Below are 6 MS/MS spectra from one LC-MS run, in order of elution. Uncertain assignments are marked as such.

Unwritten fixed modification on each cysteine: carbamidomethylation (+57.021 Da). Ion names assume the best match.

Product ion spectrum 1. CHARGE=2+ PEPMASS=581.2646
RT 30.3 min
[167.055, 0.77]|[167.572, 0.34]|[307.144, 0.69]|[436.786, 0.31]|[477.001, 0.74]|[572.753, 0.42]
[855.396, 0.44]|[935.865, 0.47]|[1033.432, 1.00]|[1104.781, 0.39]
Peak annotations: 307.14 is y2 +CK, 1033.43 is y8, 855.40 is b7, 572.75 is p-NH3++
Assignment: KGVYDYECK (55%)

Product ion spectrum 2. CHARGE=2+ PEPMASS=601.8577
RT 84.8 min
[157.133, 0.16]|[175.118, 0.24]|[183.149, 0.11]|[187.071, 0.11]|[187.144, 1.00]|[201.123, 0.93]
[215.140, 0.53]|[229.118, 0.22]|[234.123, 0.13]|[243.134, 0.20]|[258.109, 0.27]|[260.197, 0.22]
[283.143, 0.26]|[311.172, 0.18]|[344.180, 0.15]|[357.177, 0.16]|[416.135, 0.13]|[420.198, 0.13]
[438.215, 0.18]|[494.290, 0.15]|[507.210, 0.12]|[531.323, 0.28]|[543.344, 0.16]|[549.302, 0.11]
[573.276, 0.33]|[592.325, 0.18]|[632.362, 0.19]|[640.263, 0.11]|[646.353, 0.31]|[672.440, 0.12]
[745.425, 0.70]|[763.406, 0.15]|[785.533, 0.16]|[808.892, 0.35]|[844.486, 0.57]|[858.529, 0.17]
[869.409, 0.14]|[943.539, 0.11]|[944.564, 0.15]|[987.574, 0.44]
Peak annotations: none
Assignment: unknown
Seems to contain ions of: EGAVVVDVGISR (2+, m/z 600.83): 175.12 is y1, 187.07 is b2, 258.11 is b3, 357.18 is b4, 531.32 is y5, 646.35 is y6, 745.43 is y7, 844.49 is y8

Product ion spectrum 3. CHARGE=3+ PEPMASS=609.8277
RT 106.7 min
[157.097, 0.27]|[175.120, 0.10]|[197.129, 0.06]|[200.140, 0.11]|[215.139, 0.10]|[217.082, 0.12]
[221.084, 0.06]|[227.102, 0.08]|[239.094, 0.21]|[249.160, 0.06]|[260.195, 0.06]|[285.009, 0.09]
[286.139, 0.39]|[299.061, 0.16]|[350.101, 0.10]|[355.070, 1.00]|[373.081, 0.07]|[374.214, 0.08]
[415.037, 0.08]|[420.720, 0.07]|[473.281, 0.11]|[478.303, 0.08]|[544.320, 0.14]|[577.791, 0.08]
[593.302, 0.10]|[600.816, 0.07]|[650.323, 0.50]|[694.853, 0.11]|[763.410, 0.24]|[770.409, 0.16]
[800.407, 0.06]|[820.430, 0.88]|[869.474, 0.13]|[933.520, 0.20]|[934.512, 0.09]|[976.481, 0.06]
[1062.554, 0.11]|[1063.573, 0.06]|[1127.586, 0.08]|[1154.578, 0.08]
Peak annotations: none
Assignment: unknown
Seems to contain ions of: GVEIGLGFEAAR (2+, m/z 609.83): 157.10 is b2, 175.12 is y1, 286.14 is b3, 593.30 is y5, 650.32 is y6, 763.41 is y7, 820.43 is y8, 933.52 is y9, 1062.55 is y10

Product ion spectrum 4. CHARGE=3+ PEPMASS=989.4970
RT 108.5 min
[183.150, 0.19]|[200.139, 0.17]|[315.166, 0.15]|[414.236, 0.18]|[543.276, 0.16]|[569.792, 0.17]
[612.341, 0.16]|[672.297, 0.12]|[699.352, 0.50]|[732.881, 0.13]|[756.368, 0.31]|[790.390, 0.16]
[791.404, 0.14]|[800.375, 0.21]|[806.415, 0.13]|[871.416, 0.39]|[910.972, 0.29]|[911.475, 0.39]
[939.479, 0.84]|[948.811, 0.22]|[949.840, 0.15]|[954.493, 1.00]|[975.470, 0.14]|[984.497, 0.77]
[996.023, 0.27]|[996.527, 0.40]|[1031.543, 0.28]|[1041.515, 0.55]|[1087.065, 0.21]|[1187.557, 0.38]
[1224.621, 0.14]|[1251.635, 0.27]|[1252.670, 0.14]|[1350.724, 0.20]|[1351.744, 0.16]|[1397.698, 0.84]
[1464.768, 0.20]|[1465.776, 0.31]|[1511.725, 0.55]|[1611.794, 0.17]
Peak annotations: none
Assignment: none found

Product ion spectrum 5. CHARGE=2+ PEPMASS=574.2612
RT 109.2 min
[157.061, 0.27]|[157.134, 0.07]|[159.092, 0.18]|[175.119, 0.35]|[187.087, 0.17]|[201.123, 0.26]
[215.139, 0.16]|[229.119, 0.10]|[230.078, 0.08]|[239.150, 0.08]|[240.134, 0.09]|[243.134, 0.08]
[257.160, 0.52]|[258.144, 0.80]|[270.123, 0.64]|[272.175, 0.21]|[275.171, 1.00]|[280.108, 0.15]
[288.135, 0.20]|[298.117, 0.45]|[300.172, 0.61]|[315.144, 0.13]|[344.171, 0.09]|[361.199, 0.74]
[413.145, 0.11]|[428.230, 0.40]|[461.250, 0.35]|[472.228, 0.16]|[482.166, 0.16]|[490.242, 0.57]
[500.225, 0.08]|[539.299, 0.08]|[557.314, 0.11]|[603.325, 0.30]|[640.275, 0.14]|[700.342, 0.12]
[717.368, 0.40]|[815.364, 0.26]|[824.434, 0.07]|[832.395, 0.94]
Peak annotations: 175.12 is y1 +R, 361.20 is y2 +W, 490.24 is y3 +E, 603.33 is y4 +L, 717.37 is y5 +N, 832.40 is y6 +D, 344.17 is y2-NH3, 472.23 is y3-H2O, 700.34 is y5-NH3, 815.36 is y6-NH3, 298.12 is b2-H2O, 413.15 is b3-H2O, 640.28 is b5-H2O, 288.14 is a2, 215.14 is internal LE-CO, 230.08 is internal DN, 243.13 is internal LE, 159.09 is immonium W
Assignment: EWDNLEWR (99%)
Precursor error: -1.4 ppm | Organism: Aquifex aeolicus

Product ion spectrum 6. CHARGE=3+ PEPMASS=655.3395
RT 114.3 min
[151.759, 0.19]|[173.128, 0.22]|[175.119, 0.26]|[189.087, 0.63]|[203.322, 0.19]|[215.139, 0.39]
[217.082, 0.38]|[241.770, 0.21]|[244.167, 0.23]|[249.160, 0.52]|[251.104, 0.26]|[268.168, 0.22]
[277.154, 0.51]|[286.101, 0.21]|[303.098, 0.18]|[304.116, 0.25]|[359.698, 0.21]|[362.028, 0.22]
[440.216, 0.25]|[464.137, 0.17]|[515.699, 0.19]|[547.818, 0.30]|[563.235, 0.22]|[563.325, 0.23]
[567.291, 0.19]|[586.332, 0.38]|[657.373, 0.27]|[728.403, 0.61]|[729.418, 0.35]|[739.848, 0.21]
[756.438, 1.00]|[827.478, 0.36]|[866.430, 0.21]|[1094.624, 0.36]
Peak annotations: none
Assignment: none found

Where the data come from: The sample was obtained from Aquifex aeolicus. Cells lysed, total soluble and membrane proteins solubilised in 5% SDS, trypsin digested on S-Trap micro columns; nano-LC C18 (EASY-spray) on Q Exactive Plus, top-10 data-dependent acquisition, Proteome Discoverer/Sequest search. Sample conditions: strain: VF5; material: cells; medium: SME mineral medium with H2/CO2 and thiosulfate; time: late exponential phase; extract: soluble fraction. Enzyme used for proteolysis: trypsin. Dissociation method: HCD.